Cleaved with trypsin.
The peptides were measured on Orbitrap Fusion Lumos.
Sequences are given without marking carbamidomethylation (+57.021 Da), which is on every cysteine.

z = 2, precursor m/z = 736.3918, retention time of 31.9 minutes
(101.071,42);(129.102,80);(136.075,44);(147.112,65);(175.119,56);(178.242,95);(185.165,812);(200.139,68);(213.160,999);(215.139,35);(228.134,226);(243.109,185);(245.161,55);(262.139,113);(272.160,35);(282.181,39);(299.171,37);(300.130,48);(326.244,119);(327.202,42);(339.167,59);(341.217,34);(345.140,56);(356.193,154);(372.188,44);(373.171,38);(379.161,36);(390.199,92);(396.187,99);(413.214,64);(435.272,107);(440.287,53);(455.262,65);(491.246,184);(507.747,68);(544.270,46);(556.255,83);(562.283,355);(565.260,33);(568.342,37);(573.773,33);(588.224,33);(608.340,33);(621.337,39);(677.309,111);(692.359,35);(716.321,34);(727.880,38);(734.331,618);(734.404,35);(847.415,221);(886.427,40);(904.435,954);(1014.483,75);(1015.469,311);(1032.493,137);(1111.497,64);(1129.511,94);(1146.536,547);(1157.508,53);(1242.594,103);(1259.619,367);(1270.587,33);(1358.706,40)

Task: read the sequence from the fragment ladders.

Charge 2+ and m/z 736.3918 put the neutral mass of the precursor at 1470.769 Da.

y ladder from the C-terminus, baseline water + proton = 19.018:
y1 147.112: +128.094 = K
y2 262.139: +115.027 = D
y3 390.199: +128.060 = Q
y4 491.246: +101.047 = T
y5 562.283: +71.037 = A
y6 677.309: +115.026 = D
y7 734.331: +57.022 = G
y8 847.415: +113.084 = L/I
y9 904.435: +57.020 = G
y10 1032.493: +128.058 = Q
y11 1146.536: +114.043 = N
y12 1259.619: +113.083 = L/I
End of the y ladder to MH+: 212.16 = a gap that fits L/I + V (order open)

b series, read from the N-terminus, beginning at a proton (1.007):
b2 213.160: +212.153 = a gap that fits L/I + V (order open)
b3 326.244: +113.084 = L/I
b4 440.287: +114.043 = N
b5 568.342: +128.055 = Q

Sequence with mass gaps: [212.153 Da]LNQGLGDATQDK. Leu and Ile weigh the same, so both are written L.

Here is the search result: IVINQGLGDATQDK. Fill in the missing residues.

Gap 212.153 -> IV (212.152)
The whole peptide comes to 1470.768 Da, against 1470.769 measured.

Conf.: 0.99
Identified fragments: {"147.112": "y1", "262.139": "y2", "390.199": "y3", "491.246": "y4", "562.283": "y5", "677.309": "y6", "734.331": "y7", "847.415": "y8", "904.435": "y9", "1032.493": "y10", "1146.536": "y11", "573.773": "y11++", "1259.619": "y12", "213.160": "b2", "326.244": "b3", "440.287": "b4", "568.342": "b5", "129.102": "y1-H2O", "372.188": "y3-H2O", "373.171": "y3-NH3", "544.270": "y5-H2O", "716.321": "y7-H2O", "886.427": "y9-H2O", "1014.483": "y10-H2O", "1015.469": "y10-NH3", "507.747": "y10-H2O++", "1129.511": "y11-NH3", "565.260": "y11-NH3++", "1242.594": "y12-NH3", "608.340": "b6-NH3", "185.165": "a2", "727.880": "precursor-NH3++", "200.139": "internal-IN-CO", "228.134": "internal-IN", "243.109": "internal-NQ", "299.171": "internal-QGL", "300.130": "internal-NQG", "327.202": "internal-VIN", "345.140": "internal-TQD", "356.193": "internal-INQ", "413.214": "internal-INQG", "455.262": "internal-VINQ", "101.071": "immonium Q"}